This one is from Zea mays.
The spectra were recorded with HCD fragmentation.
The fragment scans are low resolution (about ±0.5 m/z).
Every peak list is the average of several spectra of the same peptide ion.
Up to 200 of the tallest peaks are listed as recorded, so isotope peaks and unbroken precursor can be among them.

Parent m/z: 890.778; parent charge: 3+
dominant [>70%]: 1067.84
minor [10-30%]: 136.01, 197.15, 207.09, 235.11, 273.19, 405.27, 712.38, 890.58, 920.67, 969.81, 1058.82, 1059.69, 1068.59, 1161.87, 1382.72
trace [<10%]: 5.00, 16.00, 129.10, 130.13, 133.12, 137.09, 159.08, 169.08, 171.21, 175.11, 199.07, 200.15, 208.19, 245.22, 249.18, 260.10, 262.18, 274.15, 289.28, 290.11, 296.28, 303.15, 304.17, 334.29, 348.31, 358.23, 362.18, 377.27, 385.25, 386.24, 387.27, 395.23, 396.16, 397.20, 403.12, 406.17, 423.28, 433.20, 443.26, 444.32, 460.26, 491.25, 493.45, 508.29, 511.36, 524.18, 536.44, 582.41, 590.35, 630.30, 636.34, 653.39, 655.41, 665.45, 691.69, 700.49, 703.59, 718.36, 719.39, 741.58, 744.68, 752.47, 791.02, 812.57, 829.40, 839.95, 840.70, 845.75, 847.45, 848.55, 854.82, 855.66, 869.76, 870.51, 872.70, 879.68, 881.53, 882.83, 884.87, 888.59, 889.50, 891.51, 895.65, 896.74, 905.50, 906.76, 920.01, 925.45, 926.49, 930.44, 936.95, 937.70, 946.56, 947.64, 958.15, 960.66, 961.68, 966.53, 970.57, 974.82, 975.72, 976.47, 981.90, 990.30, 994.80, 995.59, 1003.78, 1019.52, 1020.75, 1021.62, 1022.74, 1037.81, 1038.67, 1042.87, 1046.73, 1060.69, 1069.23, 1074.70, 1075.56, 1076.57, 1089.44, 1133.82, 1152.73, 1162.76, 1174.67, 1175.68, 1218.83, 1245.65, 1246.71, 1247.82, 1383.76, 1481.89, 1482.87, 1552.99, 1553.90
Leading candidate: AYIGMPVVTN[Deamidated]AAVHAVVEEQGRDDK
How sure: 99%
Cleavages seen: 17 of 24
What each peak is:
262.18  y2
590.35  y5
718.36  y6
847.45  y7
976.47  y8
1075.56  y9
1174.67  y10
1245.65  y11
1382.72  y12
1481.89  y13
869.76  y16²⁺
920.67  y17²⁺
969.81  y18²⁺
1067.84  y20²⁺
712.38  y20³⁺
1161.87  y22²⁺
235.11  b2
348.31  b3
405.27  b4
207.09  a2
1019.52  y19²⁺ or a10
136.01  immonium Y
406.17  b4 isotope
1076.57  y9 isotope
1175.68  y10 isotope
1246.71  y11 isotope
1383.76  y12 isotope
1482.87  y13 isotope